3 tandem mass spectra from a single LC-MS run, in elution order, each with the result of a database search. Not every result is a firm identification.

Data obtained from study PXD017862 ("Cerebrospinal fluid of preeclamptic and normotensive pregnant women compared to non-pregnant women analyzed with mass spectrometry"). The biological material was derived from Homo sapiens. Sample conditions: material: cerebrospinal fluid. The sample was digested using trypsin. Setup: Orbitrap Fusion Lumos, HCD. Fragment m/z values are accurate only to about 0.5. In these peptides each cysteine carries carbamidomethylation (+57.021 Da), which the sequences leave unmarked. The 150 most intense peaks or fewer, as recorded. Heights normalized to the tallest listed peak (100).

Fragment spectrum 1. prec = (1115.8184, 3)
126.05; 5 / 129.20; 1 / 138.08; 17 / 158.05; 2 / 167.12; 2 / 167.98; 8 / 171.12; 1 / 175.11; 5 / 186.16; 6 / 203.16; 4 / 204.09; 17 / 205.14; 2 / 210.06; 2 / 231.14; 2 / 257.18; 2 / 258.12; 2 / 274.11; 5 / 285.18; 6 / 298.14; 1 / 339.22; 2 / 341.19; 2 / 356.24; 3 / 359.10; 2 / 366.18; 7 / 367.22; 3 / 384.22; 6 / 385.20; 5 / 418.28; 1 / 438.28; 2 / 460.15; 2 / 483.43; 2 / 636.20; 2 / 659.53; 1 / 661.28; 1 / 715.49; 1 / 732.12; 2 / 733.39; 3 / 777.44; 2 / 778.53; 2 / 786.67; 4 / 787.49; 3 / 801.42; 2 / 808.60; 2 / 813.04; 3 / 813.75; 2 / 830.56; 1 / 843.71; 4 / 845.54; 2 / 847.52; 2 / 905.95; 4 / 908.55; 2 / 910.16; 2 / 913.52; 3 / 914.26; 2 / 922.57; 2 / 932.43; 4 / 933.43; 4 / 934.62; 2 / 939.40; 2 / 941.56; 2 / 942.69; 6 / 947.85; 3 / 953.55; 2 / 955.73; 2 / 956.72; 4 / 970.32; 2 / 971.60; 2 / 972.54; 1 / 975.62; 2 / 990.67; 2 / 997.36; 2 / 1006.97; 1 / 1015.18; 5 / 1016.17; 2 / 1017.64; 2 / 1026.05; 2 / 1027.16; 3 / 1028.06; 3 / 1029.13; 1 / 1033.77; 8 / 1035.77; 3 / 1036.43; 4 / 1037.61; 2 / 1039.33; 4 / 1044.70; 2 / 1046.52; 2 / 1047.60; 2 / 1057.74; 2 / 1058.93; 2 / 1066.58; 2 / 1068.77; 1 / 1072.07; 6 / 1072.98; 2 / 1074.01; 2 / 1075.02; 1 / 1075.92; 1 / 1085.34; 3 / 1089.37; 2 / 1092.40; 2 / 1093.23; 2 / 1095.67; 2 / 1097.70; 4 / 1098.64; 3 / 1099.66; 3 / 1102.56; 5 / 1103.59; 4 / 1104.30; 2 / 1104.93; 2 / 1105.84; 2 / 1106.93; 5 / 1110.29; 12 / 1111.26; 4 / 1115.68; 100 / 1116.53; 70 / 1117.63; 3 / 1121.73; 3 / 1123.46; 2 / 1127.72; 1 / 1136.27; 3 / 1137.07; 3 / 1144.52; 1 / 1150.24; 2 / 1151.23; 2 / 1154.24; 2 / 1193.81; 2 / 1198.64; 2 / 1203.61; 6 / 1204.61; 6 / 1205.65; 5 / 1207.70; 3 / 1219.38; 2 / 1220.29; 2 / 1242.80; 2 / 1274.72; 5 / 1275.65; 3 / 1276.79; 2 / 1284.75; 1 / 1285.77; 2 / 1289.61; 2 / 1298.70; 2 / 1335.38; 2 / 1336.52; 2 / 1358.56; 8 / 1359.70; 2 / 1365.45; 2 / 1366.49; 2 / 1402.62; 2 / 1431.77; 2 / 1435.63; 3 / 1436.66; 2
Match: MVQEQCCHSQ[Deamidated]LEELHCATGISLANEQ[Deamidated]DR
P(correct): 50%
Alternative assignments: MVQEQCCHSQ[Deamidated]LEELHCATGISLAN[Deamidated]EQDR (15%); MVQEQ[Deamidated]CCHSQLEELHCATGISLANEQ[Deamidated]DR (10%); MVQEQCCHSQLEELHCATGISLAN[Deamidated]EQDR as its M+1 isotope (10%)
Source protein: Fibulin-1 (FBLN1, P23142)
Observed mass: 3344.433 Da
Identified fragments for the leading candidate: 175.11 (y1); 733.39 (y6); 1046.52 (y9); 1204.61 (y11); 1435.63 (y13); 843.71 (y15^2+); 1137.07 (y20^2+); 1285.77 (y22^2+); 231.14 (b2); 359.10 (b3); 1289.61 (b10); 1402.62 (b11); 341.19 (b3-H2O); 203.16 (a2); 1436.66 (y13 M+1)

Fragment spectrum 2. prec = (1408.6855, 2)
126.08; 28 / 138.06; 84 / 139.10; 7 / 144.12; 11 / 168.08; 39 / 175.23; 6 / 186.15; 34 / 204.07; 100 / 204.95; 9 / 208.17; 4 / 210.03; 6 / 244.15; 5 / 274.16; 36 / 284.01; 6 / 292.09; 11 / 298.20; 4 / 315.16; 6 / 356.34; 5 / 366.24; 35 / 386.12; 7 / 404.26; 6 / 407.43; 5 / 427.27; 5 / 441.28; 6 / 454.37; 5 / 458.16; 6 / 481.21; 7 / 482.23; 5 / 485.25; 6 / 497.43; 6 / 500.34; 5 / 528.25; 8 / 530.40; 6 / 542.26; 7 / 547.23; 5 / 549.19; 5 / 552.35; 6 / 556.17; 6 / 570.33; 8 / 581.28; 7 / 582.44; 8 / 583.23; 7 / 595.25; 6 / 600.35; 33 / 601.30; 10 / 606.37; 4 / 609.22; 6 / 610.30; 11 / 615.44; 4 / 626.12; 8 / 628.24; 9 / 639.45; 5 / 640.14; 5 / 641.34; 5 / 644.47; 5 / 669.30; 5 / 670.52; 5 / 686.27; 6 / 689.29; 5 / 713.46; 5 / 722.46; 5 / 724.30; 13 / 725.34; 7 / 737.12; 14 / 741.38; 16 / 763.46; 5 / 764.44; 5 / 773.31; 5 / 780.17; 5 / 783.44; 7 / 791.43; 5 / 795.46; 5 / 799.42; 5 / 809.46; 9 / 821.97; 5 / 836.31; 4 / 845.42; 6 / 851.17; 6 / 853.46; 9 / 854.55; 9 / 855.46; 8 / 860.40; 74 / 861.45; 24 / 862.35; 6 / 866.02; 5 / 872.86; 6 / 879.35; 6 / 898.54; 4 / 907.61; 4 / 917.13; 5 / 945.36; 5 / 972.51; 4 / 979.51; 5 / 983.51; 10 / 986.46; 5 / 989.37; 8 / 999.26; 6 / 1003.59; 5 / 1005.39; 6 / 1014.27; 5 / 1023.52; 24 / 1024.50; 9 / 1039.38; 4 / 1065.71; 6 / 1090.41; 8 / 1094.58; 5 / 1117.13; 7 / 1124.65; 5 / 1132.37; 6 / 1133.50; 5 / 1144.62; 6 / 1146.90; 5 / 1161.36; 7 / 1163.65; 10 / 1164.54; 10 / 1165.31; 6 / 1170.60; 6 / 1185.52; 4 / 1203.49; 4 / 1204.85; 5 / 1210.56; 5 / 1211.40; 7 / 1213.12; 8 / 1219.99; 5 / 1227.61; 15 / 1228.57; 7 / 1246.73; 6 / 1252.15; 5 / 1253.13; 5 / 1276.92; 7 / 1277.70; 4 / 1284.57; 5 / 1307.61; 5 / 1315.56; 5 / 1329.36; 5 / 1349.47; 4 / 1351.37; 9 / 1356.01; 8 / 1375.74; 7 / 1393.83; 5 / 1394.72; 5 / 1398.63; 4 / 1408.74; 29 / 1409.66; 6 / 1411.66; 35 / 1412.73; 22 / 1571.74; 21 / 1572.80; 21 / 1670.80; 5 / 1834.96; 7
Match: LLQ[Deamidated]EGQALEYVCPSGFYPYPVQTR
P(correct): 95%
Modified residues: deamidation on Q3
Intensity explained: 26%
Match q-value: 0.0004
Source protein: Complement factor B (CFB, P00751)
Observed mass: 2815.356 Da
Stretches of unproven order: L1-Q3, E4-G5, Q6-A7, L8-E9, P13-G15, P20-V21, Q22-T23
Identified fragments: 175.23 (y1); 404.26 (y3); 600.35 (y5); 763.46 (y6); 860.40 (y7); 1023.52 (y8); 1170.60 (y9); 1411.66 (y12); 1571.74 (y13); 1670.80 (y14); 356.34 (b3); 542.26 (b5); 741.38 (b7); 983.51 (b9); 1210.56 (y10-NH3); 724.30 (b7-NH3); 713.46 (a7); 1227.61 (y10 or b11-H2O); 601.30 (y5 M+1); 725.34 (b7-NH3 M+1); 861.45 (y7 M+1); 1024.50 (y8 M+1); 1412.73 (y12 M+1); 1572.80 (y13 M+1)

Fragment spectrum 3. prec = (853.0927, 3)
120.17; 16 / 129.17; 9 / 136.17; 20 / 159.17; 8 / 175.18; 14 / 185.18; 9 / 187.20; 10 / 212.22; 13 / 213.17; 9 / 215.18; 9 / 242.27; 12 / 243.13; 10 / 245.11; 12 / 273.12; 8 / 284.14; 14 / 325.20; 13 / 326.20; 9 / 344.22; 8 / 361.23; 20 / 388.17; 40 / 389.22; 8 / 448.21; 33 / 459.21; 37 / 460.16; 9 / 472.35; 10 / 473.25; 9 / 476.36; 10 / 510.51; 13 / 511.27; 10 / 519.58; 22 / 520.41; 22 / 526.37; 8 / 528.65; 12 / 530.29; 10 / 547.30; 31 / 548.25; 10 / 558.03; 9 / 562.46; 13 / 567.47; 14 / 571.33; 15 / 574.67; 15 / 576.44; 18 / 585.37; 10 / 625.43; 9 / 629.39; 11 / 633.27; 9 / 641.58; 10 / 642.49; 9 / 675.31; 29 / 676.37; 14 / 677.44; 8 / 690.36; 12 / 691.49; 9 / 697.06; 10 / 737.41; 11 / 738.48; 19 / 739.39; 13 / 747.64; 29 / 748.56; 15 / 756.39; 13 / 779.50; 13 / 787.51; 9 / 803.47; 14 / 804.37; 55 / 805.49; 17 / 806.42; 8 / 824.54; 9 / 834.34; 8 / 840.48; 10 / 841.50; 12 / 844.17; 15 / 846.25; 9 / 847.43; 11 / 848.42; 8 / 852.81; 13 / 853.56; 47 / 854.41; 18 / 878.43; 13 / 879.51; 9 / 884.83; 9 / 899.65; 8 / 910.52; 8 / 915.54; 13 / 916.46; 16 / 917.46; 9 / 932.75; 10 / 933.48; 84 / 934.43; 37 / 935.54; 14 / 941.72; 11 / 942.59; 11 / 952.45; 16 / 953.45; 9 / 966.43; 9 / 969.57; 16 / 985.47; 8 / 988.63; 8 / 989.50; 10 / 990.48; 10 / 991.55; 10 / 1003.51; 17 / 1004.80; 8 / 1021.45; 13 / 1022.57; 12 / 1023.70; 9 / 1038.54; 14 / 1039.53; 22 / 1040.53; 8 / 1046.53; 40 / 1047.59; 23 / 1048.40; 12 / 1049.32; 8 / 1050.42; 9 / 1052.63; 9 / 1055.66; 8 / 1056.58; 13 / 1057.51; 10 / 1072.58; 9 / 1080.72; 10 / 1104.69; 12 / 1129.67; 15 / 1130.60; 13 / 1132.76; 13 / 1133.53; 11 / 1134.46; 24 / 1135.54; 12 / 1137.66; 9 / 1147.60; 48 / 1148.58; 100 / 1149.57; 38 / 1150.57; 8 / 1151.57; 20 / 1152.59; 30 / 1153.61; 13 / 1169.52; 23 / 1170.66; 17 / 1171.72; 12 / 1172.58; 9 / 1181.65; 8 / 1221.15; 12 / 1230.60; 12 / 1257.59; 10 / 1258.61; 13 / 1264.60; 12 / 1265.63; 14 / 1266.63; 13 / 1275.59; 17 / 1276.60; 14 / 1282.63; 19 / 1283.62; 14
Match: Q[Deamidated]ALNEHFQSILQTLEEQVSGER
P(correct): 40%
Alternative assignments: QALNEHFQ[Deamidated]SILQTLEEQVSGER (35%); QALN[Deamidated]EHFQSILQTLEEQVSGER (20%)
Source protein: Amyloid beta precursor like protein 1 (APLP1, P51693)
Observed mass: 2556.256 Da
Identified fragments for the leading candidate: 175.18 (y1); 361.23 (y3); 448.21 (y4); 547.30 (y5); 675.31 (y6); 804.37 (y7); 933.48 (y8); 1046.53 (y9); 1147.60 (y10); 1275.59 (y11); 1169.52 (b10); 1282.63 (b11); 756.39 (b13^2+); 1055.66 (b18^2+); 344.22 (y3-NH3); 530.29 (y5-NH3); 916.46 (y8-NH3); 952.45 (b8-NH3); 1151.57 (b10-H2O); 1152.59 (b10-NH3); 1056.58 (b9 or y18-H2O^2+); 120.17 (F immonium); 548.25 (y5 M+1); 676.37 (y6 M+1); 805.49 (y7 M+1); 917.46 (y8-NH3 M+1); 934.43 (y8 M+1); 953.45 (b8-NH3 M+1); 1047.59 (y9 M+1); 1153.61 (b10-NH3 M+1); 1170.66 (b10 M+1); 1276.60 (y11 M+1); 1283.62 (b11 M+1)